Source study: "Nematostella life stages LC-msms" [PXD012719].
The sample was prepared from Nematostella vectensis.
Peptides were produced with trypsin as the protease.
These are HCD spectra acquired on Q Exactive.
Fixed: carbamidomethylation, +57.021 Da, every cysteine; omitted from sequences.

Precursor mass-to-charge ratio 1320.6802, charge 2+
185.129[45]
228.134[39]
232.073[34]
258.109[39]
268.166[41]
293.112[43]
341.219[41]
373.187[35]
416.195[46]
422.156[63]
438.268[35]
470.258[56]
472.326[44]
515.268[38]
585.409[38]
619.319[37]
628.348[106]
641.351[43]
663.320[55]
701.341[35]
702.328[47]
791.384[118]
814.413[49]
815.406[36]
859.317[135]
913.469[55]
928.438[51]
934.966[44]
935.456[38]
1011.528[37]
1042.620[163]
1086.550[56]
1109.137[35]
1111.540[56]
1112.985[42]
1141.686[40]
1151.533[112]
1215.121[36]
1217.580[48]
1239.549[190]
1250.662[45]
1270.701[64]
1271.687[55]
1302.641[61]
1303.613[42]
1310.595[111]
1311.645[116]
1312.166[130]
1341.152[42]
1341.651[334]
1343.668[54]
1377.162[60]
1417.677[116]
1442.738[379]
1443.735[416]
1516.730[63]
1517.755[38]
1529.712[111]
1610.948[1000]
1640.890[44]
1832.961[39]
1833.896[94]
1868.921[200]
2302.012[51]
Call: LVEEGLIQELVDFNLHQGTAQMR
Estimated confidence: high
PTMs: none
Theoretical neutral mass: 2639.3377 Da
Error: +3.1 ppm
Bond coverage: 8 of 22
Source protein: E3 ubiquitin-protein ligase UBR4 (NEMVEDRAFT_v1g183554, A7RYW5)
Precursor neutral mass: 2639.346 Da
Ions assigned:
ion	m/z
b6	641.35
y6	663.32
y7	791.38
y14 2+	815.41
y8	928.44
y16-H2O 2+	934.97
y16-NH3 2+	935.46
b9	1011.53
y11	1302.64
parent-NH3 2+	1312.17
y12	1417.68
y13	1516.73
b16-NH3	1832.96
y16-H2O	1868.92